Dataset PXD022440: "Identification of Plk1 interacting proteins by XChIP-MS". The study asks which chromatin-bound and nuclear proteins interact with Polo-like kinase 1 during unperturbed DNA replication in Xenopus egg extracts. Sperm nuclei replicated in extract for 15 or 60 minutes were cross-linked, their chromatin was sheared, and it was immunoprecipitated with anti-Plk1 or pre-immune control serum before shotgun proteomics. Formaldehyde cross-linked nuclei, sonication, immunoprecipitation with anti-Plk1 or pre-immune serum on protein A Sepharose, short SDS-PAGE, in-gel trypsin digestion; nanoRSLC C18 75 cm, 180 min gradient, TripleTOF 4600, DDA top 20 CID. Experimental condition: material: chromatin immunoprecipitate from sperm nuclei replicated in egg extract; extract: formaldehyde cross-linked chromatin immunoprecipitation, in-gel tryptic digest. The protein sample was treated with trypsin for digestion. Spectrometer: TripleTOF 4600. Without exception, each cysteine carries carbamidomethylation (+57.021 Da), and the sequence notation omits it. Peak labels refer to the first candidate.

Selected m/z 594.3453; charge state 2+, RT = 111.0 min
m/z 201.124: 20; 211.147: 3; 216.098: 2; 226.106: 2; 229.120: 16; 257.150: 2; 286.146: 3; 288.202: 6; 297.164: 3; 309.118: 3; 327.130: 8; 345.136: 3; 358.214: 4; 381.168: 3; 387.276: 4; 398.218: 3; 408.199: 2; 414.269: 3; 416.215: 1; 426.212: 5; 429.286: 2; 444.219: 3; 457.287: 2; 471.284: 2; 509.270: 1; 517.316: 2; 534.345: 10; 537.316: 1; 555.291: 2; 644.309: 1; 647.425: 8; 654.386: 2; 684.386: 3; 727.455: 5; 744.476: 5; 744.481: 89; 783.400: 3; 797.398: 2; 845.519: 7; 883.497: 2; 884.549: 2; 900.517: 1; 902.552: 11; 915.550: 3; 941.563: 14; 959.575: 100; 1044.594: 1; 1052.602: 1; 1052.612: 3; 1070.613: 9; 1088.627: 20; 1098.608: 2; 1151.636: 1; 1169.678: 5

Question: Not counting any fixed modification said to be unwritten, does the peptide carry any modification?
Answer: No, nothing to report.

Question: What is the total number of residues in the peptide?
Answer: Number of residues: 11.

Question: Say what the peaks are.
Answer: 201.124 -> a2 | 211.147 -> internal PL | 216.098 -> internal GGT | 229.120 -> b2 | 286.146 -> b3 | 288.202 -> y2 | 358.214 -> internal PLF | 387.276 -> y3 | 414.269 -> y7-H2O(2+) | 416.215 -> a5 | 444.219 -> b5 | 457.287 -> internal PLFV | 471.284 -> y9-H2O(2+) | 517.316 -> y4-NH3 | 534.345 -> y4 | 647.425 -> y5 | 727.455 -> y6-NH3 | 744.476 -> y6 | 783.400 -> b8-H2O | 845.519 -> y7 | 884.549 -> y8-H2O | 902.552 -> y8 | 941.563 -> y9-H2O | 959.575 -> y9 | 1070.613 -> y10-H2O | 1088.627 -> y10

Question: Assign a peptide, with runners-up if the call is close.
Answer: VEGGTPLFVLR, high, 99%

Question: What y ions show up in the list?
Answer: y2, y3, y4, y5, y6, y7, y8, y9 and y10.

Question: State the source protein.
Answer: Dihydrolipoyllysine-residue succinyltransferase component of 2-oxoglutarate dehydrogenase complex, mitochondrial (dlst.L, A0A8J0TJJ4), residues 133 to 143 (shared; other genes: 2).